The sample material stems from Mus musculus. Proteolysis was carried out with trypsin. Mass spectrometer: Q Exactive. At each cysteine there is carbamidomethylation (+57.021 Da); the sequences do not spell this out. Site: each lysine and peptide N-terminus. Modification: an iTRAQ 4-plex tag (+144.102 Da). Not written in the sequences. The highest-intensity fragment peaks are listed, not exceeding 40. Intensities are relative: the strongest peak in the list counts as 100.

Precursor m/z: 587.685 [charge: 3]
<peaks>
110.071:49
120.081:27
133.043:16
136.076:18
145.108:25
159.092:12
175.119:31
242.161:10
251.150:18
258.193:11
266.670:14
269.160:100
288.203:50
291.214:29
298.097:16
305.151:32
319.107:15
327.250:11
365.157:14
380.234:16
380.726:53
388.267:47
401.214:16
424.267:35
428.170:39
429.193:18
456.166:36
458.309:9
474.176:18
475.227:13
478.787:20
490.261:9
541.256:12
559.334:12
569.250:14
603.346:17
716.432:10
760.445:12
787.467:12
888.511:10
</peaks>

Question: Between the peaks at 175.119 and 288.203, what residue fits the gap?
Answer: Gap: 113.084 | Match: leucine or isoleucine (L/I) | Residue mass: 113.084

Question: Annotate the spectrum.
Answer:
380.726  b4^2
288.203  y2
175.119  y1
145.108  intact tag
478.787  b6-18^2
603.346  y5
266.670  b2^2
787.467  y7
760.445  b4
716.432  y6
888.511  y8
490.261  y4

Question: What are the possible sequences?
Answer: KN[Deamidated]IDLTAIISDLR
Conf.: near certain